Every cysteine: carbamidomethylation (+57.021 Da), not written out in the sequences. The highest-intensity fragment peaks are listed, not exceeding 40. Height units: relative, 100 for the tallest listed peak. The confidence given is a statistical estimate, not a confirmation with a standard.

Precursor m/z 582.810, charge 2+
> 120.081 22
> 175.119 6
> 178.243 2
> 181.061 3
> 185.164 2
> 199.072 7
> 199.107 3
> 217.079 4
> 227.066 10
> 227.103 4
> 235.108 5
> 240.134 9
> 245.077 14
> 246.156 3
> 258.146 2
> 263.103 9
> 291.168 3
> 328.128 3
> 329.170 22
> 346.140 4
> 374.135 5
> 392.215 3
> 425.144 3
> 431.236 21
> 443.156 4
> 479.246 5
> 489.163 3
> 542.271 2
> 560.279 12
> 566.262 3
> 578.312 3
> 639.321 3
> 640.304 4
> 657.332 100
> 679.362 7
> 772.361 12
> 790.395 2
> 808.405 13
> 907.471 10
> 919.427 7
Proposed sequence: GSIVETVSTSGK
Estimated confidence: confident
Modified residues: none | Molecular formula: C48H85N13O20 | Matched intensity: 16% | Bonds covered: 7 of 11 | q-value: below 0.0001 | Observed mass: 1163.605 Da
Ion assignments: 291.168 = y3, 392.215 = y4, 479.246 = y5, 578.312 = y6, 679.362 = y7, 808.405 = y8, 907.471 = y9, 258.146 = b3, 790.395 = y8-H2O, 240.134 = b3-H2O
Further peaks fit a co-eluting peptide: EDFDPEGQAR, charge 2, m/z 582.25; its peaks: 175.119 = y1, 245.077 = b2, 246.156 = y2, 431.236 = y4, 560.279 = y5, 657.332 = y6, 772.361 = y7, 919.427 = y8

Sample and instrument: Species of origin: Moorella thermoacetica ATCC 39073. Sample conditions: strain: ATCC 39073. Proteolysis was carried out with trypsin. Instrument: Orbitrap Fusion Lumos (fragmentation by HCD).